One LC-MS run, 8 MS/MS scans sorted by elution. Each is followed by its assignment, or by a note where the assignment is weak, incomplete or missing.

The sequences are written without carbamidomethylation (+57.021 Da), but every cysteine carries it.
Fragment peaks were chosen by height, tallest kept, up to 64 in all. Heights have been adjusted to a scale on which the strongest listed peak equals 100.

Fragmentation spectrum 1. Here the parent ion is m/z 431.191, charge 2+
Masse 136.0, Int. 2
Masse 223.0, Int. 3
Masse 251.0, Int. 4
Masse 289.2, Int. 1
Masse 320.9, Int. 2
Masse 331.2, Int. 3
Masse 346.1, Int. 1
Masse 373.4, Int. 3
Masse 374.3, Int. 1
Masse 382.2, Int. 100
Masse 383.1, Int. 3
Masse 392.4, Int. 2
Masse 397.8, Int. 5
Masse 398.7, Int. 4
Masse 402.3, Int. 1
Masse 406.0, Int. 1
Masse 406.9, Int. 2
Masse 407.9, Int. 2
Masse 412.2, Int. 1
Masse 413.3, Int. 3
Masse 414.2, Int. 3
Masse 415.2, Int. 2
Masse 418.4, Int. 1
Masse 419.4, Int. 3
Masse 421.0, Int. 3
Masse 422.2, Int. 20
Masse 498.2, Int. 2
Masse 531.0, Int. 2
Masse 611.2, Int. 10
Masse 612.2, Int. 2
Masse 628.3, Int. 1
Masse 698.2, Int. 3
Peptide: YSLS[Phospho]PSK (prob. 0.75)
Peaks accounted for: a2 = 223.0; b2 = 251.0; y3 = 331.2; parent-H3PO4++ = 382.2; parent-H2O++ = 422.2; y4 = 498.2; y5 = 611.2; y5 isotope = 612.2; y6 = 698.2

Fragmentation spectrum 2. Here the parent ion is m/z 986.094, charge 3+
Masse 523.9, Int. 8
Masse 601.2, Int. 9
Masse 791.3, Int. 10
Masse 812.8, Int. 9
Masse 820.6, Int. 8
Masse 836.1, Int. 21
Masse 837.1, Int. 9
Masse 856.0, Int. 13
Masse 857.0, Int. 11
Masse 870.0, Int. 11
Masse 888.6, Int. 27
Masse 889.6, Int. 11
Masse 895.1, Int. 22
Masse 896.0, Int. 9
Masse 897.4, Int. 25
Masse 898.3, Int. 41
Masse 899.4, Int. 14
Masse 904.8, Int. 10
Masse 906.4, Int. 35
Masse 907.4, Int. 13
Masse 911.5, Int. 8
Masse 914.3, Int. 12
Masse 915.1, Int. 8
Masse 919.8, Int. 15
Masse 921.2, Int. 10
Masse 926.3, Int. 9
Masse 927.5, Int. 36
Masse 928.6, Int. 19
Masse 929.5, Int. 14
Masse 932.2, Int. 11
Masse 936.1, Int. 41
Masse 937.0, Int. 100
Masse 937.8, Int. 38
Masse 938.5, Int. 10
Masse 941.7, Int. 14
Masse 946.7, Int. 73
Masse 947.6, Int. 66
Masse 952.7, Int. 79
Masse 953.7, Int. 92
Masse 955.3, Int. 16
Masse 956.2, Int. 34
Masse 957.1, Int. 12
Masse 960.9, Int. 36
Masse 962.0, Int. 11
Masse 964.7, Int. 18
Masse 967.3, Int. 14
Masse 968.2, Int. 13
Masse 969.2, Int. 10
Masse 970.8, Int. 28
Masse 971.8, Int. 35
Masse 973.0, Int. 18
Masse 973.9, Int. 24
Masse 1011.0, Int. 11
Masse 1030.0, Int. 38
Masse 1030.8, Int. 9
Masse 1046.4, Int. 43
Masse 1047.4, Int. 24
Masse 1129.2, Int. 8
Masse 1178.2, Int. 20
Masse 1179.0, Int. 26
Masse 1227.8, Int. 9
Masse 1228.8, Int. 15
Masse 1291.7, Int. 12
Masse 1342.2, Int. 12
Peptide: EDQSNHSTDDRSPDIQSAGGIPEQGCR (prob. 0.35)
Peaks accounted for: y17++ = 914.3; y18++ = 971.8

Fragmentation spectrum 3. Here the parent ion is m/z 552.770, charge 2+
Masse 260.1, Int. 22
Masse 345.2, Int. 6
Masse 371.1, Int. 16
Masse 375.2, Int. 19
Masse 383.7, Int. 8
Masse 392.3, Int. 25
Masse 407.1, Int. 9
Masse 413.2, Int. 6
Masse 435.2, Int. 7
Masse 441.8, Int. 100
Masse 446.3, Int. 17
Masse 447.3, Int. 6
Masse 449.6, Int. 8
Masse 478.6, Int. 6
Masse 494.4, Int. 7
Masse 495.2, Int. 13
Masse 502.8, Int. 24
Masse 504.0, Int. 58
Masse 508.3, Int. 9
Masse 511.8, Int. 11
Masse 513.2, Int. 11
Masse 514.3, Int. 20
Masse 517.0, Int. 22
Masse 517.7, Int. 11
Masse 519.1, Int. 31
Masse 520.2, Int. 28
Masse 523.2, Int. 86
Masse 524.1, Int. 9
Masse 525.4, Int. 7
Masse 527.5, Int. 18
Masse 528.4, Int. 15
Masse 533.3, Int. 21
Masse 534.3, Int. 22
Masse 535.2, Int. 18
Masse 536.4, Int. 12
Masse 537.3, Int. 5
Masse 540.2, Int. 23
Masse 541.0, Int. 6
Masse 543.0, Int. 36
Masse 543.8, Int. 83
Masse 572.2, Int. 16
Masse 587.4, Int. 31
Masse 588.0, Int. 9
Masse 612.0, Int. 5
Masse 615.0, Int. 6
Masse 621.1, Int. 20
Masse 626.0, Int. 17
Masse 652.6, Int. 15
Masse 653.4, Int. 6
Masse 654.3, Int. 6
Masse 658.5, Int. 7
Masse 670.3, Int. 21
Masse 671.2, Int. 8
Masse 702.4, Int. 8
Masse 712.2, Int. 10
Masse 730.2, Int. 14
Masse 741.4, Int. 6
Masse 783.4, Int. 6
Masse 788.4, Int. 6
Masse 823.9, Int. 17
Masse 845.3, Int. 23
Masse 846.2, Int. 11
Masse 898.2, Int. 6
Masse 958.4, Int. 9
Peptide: MQNINEDLK (prob. 0.30); else DVGYHGSEIK (prob. 0.25)
More than one peptide fits the precursor and some of the fragments.
Peaks accounted for, assuming the first: y2 or b2 = 260.1; y3 = 375.2; y4 = 504.0; parent-H2O++ = 543.8; b6-H2O = 712.2; b6 = 730.2; b7 or y7 = 845.3; b8 = 958.4

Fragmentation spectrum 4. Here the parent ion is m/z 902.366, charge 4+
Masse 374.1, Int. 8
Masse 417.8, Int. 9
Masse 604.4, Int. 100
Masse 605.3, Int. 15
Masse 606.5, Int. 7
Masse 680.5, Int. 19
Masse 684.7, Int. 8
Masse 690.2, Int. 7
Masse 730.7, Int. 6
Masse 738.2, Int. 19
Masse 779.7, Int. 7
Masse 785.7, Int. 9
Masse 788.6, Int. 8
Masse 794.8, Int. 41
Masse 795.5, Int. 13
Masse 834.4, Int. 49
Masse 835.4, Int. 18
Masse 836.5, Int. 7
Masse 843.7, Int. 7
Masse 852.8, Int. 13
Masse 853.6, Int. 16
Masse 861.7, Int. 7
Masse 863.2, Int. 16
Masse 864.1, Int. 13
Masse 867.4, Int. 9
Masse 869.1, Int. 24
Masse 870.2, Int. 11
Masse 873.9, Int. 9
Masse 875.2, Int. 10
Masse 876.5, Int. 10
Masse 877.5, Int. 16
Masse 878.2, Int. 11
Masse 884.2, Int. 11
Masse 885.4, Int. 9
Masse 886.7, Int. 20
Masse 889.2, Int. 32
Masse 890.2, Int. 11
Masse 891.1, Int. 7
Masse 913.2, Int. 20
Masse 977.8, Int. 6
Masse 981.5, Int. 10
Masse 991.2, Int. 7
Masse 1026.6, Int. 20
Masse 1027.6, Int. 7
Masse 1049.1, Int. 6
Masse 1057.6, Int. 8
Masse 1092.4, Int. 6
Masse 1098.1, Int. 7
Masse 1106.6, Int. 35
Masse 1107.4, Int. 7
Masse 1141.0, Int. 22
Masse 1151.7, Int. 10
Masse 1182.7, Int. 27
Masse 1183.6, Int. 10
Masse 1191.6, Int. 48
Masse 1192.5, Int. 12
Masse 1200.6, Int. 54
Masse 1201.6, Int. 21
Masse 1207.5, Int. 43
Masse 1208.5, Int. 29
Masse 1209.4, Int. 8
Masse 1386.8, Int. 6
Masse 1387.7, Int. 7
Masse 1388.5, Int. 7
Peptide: GPSSQEDESGGLEDS[Phospho]PDRGACSTPEM[Oxidation]PQFESVK (prob. 0.35); else GPSS[Phospho]QEDESGGLEDSPDRGACSTPEM[Oxidation]PQFESVK (prob. 0.20); else GPS[Phospho]SQEDESGGLEDSPDRGACSTPEM[Oxidation]PQFESVK (prob. 0.20); else GPSSQEDES[Phospho]GGLEDSPDRGACSTPEM[Oxidation]PQFESVK (prob. 0.10)
Too few site-determining ions to place the modification firmly.
Peaks accounted for, assuming the first: y7++ = 417.8; y10++ = 604.4; y7 = 834.4; parent-H3PO4++++ = 878.2; b17++ = 884.2; b18-H3PO4++ = 913.2; y8 = 981.5; b19++ = 991.2; y18++ or b20++ = 1026.6; b21-H3PO4++ = 1057.6; y9-H2O = 1092.4; b21++ = 1106.6; b22-H2O++ = 1141.0; b23-H3PO4++ or y31+++ = 1151.7; b23-H2O++ = 1191.6; b23++ = 1200.6; y10 = 1207.5; y10 isotope = 1208.5; b27-H3PO4++ = 1386.8

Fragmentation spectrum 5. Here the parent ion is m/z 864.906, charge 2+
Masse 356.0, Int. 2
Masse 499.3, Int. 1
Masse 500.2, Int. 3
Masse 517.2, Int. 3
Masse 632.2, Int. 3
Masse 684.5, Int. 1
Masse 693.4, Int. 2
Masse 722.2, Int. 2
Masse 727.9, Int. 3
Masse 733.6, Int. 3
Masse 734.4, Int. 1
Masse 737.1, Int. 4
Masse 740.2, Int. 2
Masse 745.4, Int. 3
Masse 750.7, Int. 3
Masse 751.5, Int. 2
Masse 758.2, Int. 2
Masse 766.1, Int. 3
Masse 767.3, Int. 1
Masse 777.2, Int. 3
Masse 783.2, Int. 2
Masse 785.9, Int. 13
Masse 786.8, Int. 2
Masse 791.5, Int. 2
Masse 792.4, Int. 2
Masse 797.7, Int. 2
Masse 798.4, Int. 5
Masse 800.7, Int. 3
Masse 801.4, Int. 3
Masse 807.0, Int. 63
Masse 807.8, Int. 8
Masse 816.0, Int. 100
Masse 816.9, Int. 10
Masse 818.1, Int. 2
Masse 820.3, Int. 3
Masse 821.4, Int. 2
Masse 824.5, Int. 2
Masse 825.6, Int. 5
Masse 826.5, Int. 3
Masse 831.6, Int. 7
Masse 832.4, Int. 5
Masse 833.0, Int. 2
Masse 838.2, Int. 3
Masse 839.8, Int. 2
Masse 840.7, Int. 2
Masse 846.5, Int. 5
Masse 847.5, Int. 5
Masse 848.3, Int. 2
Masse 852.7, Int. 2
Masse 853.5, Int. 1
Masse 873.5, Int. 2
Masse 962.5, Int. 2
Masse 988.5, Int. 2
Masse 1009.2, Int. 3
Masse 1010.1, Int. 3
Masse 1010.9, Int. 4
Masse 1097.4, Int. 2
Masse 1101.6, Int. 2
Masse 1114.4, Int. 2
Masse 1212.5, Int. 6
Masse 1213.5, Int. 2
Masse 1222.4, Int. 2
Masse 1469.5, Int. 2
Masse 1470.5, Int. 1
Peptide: ADSDQDSKMSFKEIK (prob. 0.80)
Peaks accounted for: b5 = 517.2; b6 = 632.2; b8 = 847.5; b8 isotope = 848.3; b13 = 1469.5; b13 isotope = 1470.5

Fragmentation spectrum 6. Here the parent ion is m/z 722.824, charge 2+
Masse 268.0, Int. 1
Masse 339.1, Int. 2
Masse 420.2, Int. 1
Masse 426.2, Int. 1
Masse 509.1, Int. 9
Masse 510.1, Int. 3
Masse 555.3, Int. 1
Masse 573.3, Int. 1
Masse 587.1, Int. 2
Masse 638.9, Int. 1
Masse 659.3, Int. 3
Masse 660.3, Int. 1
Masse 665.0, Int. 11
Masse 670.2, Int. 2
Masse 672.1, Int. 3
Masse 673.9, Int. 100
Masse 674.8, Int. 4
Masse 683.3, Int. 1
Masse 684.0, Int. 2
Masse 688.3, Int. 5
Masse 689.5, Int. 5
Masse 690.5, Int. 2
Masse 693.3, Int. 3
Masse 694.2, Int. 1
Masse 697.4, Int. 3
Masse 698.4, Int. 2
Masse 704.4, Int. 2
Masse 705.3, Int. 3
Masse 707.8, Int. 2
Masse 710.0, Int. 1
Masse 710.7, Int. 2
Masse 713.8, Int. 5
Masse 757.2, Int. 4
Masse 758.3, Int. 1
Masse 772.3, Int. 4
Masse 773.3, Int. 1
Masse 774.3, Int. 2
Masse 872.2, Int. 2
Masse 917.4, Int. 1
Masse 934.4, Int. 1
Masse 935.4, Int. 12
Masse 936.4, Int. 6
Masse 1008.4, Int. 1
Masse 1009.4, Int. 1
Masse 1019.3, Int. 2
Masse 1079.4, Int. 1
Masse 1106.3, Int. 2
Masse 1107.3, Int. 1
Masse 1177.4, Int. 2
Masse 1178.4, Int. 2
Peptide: none found

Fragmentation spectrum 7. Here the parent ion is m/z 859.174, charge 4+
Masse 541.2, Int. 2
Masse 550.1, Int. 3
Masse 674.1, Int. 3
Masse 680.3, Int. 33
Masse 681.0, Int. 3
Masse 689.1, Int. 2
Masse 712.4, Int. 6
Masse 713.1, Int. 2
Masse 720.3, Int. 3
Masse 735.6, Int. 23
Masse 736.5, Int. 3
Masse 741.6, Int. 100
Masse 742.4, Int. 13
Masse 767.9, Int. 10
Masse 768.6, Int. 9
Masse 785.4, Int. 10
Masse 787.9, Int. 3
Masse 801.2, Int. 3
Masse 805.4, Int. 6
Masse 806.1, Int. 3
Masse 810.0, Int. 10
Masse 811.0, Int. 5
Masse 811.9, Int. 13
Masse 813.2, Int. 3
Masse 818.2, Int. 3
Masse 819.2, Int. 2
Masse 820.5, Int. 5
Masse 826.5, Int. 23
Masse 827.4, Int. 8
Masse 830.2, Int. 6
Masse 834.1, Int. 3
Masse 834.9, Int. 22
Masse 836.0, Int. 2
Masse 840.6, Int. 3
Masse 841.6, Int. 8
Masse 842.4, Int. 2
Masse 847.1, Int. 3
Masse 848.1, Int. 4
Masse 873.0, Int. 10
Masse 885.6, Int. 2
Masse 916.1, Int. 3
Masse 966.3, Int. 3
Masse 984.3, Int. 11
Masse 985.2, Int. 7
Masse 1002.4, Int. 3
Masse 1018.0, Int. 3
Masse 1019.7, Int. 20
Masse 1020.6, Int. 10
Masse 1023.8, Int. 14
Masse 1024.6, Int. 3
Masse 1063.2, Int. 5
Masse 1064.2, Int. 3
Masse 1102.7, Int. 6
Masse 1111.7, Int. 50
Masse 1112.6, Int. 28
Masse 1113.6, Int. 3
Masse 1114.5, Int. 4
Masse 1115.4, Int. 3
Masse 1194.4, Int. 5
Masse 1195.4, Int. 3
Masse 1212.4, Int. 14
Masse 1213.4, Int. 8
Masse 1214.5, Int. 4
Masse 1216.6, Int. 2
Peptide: not identified

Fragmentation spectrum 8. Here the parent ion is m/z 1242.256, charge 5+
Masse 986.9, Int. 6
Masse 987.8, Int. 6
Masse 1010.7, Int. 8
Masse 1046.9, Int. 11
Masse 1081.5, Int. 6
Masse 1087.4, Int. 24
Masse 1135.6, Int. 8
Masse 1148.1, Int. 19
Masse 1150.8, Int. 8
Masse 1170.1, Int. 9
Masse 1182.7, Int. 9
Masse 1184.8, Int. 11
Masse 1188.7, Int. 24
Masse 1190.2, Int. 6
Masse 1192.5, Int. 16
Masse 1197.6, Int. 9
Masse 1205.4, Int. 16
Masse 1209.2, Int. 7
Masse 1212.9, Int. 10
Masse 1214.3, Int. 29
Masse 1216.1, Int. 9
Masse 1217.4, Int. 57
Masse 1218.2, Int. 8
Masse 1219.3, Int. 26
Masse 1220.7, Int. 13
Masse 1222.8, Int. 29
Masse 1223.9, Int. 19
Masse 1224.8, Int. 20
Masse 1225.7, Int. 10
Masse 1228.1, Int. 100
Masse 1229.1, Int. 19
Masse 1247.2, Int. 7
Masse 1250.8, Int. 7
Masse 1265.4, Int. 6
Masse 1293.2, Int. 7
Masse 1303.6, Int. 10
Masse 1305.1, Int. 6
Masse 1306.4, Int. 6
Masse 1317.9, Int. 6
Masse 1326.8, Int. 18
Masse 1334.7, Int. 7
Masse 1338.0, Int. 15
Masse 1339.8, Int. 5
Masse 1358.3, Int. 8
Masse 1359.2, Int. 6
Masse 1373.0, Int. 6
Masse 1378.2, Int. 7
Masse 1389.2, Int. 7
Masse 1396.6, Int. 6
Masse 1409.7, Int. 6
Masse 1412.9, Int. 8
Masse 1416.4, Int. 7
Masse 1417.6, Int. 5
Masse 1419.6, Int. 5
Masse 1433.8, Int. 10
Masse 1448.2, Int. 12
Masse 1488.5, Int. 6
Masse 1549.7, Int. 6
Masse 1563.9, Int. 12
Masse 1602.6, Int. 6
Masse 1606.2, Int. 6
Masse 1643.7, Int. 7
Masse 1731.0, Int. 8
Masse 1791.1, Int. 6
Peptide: not identified

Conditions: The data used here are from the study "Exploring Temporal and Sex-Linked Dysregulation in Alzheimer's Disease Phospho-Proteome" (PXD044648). Organism: Mus musculus. Hippocampus lysed in 2% SDS with protease/phosphatase inhibitors, FASP digestion with LysC/trypsin, C18 desalting, TiO2 phosphopeptide enrichment; 300 ng injected, randomized; NanoAcquity UPLC with Orbitrap Elite LC-MS/MS. The sample: material: hippocampus; time: 9 months of age; extract: TiO2-enriched phosphopeptides. The protease used was trypsin. For these measurements the instrument was LTQ Orbitrap Elite and fragmentation was done by CID. Expect fragment mass errors of up to 0.5 m/z.